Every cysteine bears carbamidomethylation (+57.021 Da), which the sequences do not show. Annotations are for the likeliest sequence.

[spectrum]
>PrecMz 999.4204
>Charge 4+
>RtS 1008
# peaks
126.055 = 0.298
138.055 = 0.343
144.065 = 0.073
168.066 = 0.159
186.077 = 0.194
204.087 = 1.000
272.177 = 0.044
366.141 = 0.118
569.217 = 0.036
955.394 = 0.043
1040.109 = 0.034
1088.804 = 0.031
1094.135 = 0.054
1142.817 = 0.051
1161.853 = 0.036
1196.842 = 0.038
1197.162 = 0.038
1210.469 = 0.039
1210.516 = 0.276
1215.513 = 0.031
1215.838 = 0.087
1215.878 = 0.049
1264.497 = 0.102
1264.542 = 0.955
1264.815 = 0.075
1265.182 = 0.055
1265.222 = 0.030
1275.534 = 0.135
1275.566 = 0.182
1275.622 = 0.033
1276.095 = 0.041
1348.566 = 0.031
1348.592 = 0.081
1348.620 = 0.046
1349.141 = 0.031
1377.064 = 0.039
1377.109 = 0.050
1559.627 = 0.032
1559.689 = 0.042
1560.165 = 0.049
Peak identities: none made
Proposed sequence: no reliable match

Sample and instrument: In terms of species, the sample is from Rattus rattus. Sample details: extract: purified megalin with co-purified proteins. The proteins were cleaved with trypsin. Data were collected on TripleTOF 5600.